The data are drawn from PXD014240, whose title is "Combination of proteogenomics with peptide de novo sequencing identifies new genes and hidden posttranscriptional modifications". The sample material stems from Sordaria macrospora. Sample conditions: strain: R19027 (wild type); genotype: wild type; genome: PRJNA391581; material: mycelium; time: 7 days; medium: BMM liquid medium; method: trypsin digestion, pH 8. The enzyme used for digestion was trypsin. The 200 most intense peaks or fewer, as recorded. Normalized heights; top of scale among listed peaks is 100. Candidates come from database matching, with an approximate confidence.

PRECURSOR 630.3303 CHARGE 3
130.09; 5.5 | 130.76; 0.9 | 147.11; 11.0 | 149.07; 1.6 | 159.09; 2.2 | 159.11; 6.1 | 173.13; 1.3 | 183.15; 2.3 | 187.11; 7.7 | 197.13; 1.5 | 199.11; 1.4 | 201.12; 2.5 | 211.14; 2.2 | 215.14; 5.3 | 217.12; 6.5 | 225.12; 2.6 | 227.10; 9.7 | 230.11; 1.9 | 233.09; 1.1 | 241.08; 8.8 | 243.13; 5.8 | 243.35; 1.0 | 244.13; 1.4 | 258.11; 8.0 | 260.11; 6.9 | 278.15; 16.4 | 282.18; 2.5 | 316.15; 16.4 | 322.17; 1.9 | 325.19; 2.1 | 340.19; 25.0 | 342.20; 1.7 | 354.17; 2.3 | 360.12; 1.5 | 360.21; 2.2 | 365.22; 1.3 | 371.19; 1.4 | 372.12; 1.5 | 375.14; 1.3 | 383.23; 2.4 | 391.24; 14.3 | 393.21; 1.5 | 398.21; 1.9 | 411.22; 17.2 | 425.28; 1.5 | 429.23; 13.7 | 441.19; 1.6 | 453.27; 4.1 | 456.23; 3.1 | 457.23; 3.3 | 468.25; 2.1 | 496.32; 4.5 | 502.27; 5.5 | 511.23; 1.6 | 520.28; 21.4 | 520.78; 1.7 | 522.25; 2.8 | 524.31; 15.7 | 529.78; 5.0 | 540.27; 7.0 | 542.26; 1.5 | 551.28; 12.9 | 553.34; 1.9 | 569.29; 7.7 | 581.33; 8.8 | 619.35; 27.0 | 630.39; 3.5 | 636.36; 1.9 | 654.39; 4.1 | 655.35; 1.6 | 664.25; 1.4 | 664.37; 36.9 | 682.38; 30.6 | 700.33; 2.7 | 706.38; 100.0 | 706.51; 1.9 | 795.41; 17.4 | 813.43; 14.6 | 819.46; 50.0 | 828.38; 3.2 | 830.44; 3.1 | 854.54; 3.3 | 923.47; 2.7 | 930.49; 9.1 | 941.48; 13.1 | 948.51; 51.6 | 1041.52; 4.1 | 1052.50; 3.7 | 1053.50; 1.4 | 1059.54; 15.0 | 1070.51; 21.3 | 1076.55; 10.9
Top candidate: LPELAGTMQELSVELMK
Match confidence: confident
Elemental formula: C82H141N19O27S2
Calculated monoisotopic mass: 1887.9686 Da
Precursor mass error: +0.3 ppm
Intensity explained: 86%
Bonds covered: 15 of 16
Protein's organism: Sordaria macrospora
Order not shown by the fragments: L1-P2
Identified fragments: 706.38 -> y6; 948.51 -> y8; 819.46 -> y7; 664.37 -> b7-H2O; 682.38 -> b7; 619.35 -> y5; 340.19 -> b3; 520.28 -> y4; 1070.51 -> b10; 795.41 -> b8-H2O; 411.22 -> PELA internal; 316.15 -> SVE internal; 278.15 -> y2; 524.31 -> b5; 1059.54 -> y9-NH3; 813.43 -> b8; 391.24 -> y3; 429.23 -> ELSV internal; 941.48 -> b9; 147.11 -> y1; 1076.55 -> y9; 227.10 -> PE internal; 930.49 -> y8-H2O; 581.33 -> b6; 258.11 -> QE internal; 569.29 -> PELAGT internal; 187.11 -> SV internal; 260.11 -> MQ internal; 159.11 -> SV-CO internal; 243.13 -> EL internal; 502.27 -> y4-H2O; 130.09 -> y1-NH3; 215.14 -> EL-CO internal; 529.78 -> y9-H2O++; 496.32 -> a5; 654.39 -> a7; 453.27 -> b4; 1052.50 -> b10-H2O; 923.47 -> b9-H2O; 225.12 -> EL-H2O internal; 201.12 -> LS internal; 183.15 -> a2; 211.14 -> b2; 468.25 -> PELAG internal; 322.17 -> b3-H2O; 230.11 -> AGT internal; 553.34 -> a6; 342.20 -> VEL internal; 425.28 -> a4; 371.19 -> QEL internal; 1053.50 -> b10-H2O isotope; 199.11 -> PE-CO internal; 173.13 -> LS-CO internal; 233.09 -> TM internal